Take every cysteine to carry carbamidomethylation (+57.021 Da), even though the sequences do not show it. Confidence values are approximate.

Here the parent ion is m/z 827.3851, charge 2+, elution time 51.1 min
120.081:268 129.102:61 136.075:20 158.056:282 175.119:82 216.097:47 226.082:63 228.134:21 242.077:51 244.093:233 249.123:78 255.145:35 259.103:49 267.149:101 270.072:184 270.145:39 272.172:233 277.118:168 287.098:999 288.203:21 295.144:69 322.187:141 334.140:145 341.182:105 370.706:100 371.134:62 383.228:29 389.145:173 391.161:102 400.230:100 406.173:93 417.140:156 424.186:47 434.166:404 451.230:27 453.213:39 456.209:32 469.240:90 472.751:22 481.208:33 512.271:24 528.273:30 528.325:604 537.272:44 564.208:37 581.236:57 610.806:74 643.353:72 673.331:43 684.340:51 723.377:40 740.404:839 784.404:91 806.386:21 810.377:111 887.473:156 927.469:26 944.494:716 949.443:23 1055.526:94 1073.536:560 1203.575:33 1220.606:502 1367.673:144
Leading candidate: (+43.01)-NEFFEGFPDKQPR, 99%
PTMs: carbamylation on the N-terminus | Chemical formula: C75H104N20O23 | Calculated monoisotopic mass: 1652.7583 Da | Mass error: -1.6 ppm | Matched intensity: 84% | Protein: Protein S100-A4 (S100A4, P26447) | Location: 87-99 | Taxon: Homo sapiens | Observed mass: 1652.756 Da
Peak assignments: 175.119 (y1), 272.172 (y2), 400.230 (y3), 528.325 (y4), 643.353 (y5), 740.404 (y6), 370.706 (y6^2+), 887.473 (y7), 944.494 (y8), 472.751 (y8^2+), 1073.536 (y9), 537.272 (y9^2+), 1220.606 (y10), 610.806 (y10^2+), 1367.673 (y11), 684.340 (y11^2+), 158.056 (b1), 287.098 (b2), 434.166 (b3), 581.236 (b4), 255.145 (y2-NH3), 723.377 (y6-NH3), 927.469 (y8-NH3), 1055.526 (y9-H2O), 1203.575 (y10-NH3), 270.072 (b2-NH3), 417.140 (b3-NH3), 564.208 (b4-NH3), 259.103 (a2), 406.173 (a3), 249.123 (int(EF-CO)), 267.149 (int(FF-CO)), 277.118 (int(EF)), 295.144 (int(FF)), 334.140 (int(FEG)), 341.182 (int(PDK)), 424.186 (int(EFF)), 469.240 (int(PDKQ)), 481.208 (int(FFEG)), 120.081 (imm(F))

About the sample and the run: This one is from Homo sapiens. Experimental condition: clinical group: histologically normal; time: adult; material: natural killer cells; extract: basic reversed-phase peptide fractionation; method: basic reversed-phase fractionation, LTQ Orbitrap Elite; fraction: 12. How were the ions fragmented? By HCD.